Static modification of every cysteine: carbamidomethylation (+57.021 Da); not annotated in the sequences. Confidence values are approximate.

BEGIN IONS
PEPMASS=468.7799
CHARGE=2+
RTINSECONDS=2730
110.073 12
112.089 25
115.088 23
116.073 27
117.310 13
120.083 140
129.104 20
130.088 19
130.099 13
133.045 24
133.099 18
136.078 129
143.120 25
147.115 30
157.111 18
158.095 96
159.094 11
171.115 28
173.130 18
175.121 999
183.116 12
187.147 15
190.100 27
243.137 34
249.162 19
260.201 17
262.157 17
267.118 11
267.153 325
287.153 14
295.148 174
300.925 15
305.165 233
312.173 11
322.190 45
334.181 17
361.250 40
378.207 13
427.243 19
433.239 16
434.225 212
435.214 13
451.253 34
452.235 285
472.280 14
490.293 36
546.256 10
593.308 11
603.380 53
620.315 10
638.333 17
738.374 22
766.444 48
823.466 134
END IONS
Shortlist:
1) LGYLETLK (0.99)
PTMs: none; Elemental formula: C44H73N9O13; Calculated monoisotopic mass: 935.5328 Da; Precursor error: +13.3 ppm; Share of listed intensity explained: 17%; Bonds covered: 7 of 7; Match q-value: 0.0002; Measured neutral mass: 935.545 Da; Order taken from the database: none
Explained peaks: y1-H2O at 129.10 | y1-NH3 at 130.09 | immonium Y at 136.08 | a2 at 143.12 | y1 at 147.12 | b2 at 171.12 | y2 at 260.20 | b3 at 334.18 | y3 at 361.25 | y4-H2O at 472.28 | y4 at 490.29 | y5 at 603.38 | y6 at 766.44 | y7 at 823.47

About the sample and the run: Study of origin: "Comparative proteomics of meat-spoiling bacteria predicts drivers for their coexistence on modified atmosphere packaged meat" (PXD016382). Conditions of this sample: material: bacterial cells; medium: meat simulation medium; time: exponential growth phase. The proteins were cleaved with trypsin. For these measurements the instrument was Q Exactive HF-X and fragmentation was done by HCD.